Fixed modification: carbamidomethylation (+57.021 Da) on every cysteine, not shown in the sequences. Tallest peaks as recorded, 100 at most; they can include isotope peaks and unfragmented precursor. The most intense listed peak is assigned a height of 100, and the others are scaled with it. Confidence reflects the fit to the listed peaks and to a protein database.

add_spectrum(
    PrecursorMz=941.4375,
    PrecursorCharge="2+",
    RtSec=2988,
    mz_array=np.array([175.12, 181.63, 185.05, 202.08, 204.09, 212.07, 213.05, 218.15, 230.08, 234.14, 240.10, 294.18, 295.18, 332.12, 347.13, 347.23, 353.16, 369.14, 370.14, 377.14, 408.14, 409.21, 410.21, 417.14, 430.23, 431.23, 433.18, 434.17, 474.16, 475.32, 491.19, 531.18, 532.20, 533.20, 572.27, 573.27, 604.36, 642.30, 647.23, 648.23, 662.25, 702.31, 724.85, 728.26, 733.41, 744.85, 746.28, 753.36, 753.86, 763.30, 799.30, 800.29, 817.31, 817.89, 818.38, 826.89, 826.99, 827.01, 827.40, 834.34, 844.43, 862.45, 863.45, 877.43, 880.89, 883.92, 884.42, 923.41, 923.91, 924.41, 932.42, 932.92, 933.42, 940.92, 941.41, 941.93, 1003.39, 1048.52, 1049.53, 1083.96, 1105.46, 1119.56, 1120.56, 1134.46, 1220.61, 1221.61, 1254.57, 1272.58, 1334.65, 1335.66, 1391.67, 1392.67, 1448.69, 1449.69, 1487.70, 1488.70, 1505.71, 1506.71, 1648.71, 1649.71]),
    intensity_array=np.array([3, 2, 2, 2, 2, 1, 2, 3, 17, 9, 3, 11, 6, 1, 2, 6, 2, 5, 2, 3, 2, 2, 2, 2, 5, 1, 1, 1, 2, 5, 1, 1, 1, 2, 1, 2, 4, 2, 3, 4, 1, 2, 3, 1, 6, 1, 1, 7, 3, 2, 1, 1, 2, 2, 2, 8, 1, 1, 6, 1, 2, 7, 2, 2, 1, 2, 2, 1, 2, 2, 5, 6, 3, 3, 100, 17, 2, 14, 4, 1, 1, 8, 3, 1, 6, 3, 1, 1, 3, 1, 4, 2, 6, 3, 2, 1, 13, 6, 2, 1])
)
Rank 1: DNFGGGNTAWEEEKLSK, high, 99%
Modified residues: none | Molecular formula: C81H120N22O30 | Calculated mass: 1880.8541 Da | Protein's organism: Cricetulus griseus | Measured neutral mass: 1880.860 Da
Peak annotations: 230.08: b2+ | 1048.52: y8+ | 1505.71: y14+ | 234.14: y2+ | 826.89: y15++ | 1119.56: y9+ | 862.45: y7+ | 753.36: y14++ | 1506.71: y14+ isotope | 827.40: y15++ isotope | 1220.61: y10+ | 347.23: y3+ | 733.41: y6+ | 932.92: precursor-H2O++ isotope | 1448.69: y13+ | 932.42: precursor-H2O++ | 475.32: y4+ | 1391.67: y12+ | 604.36: y5+ | 1049.53: y8+ isotope | 1334.65: y11+ | 1120.56: y9+ isotope | 753.86: y14++ isotope | 377.14: b3+ | 724.85: y13++ | 933.42: precursor-H2O++ 2nd isotope | 1221.61: y10+ isotope | 1449.69: y13+ isotope | 817.31: b9-NH3+ | 818.38: y15-NH3++ | 883.92: y16++ | 213.05: b2-NH3+ | 1487.70: y14-H2O+ | 763.30: b8+ | 884.42: y16++ isotope | 1648.71: b15+ | 1003.39: b10-NH3+ | 863.45: y7+ isotope | 1392.67: y12+ isotope | 844.43: y7-H2O+ | 417.14: b4-NH3+ | 817.89: y15-H2O++ | 202.08: a2+ | 474.16: b5-NH3+ | 662.25: b7+ | 1488.70: y14-H2O+ isotope | 746.28: b8-NH3+ | 212.07: b2-H2O+ | 531.18: b6-NH3+ | 434.17: b4+ | 744.85: y14-NH3++ | 1335.66: y11+ isotope | 834.34: b9+ | 491.19: b5+ | 1649.71: b15+ isotope

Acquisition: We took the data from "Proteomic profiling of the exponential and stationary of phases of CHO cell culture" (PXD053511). The specimen is from Cricetulus griseus. Sample conditions: strain: CHO-K1GS (non-antibody producing); material: cell pellet; medium: CD FortiCHO with 4 mM L-glutamine; treatment: cycloheximide before harvest; dose: 100 µg/ml for 5 min; time: 96 h (exponential phase). Enzymatic digestion was performed using trypsin. Mass spectrometer Orbitrap Eclipse, fragmentation HCD.